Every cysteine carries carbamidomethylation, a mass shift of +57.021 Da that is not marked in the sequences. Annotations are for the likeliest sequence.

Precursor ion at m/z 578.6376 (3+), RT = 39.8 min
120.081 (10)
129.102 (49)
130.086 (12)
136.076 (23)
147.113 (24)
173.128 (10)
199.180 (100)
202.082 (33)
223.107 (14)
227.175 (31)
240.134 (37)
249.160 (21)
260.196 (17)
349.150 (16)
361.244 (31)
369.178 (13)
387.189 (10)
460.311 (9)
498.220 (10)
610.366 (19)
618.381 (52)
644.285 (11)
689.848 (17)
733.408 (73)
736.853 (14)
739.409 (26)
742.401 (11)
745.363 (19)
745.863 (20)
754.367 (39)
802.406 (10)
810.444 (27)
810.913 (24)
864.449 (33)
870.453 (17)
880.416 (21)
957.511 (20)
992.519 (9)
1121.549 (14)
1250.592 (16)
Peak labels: [(147.113, "y(1)"), (260.196, "y(2)"), (361.244, "y(3)"), (460.311, "y(4)"), (618.381, "y(6)"), (733.408, "y(7)"), (864.449, "y(8)"), (1121.549, "y(10)"), (1250.592, "y(11)"), (689.848, "y(12)²⁺"), (754.367, "y(13)²⁺"), (810.913, "y(14)²⁺"), (227.175, "b(2)"), (742.401, "b(6)"), (870.453, "b(7)"), (129.102, "y(1)-H2O"), (130.086, "y(1)-NH3"), (745.363, "y(13)-H2O²⁺"), (199.180, "a(2)"), (369.178, "int. EKE-H2O"), (387.189, "int. EKE"), (745.863, "y(13)-H2O²⁺ iso1")]
ID: LLEKEEQMDGTVTLK
Certainty: 0.99
Mods: none; Calculated monoisotopic mass: 1732.8917 Da; Cleavages seen: 13 of 14; Protein: DNA damage-binding protein 1 (DDB1, Q16531); Residues: 284-298; Species: Homo sapiens; Order not shown by the fragments: G10-T11

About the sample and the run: The specimen is from Homo sapiens. Fragmentation = HCD.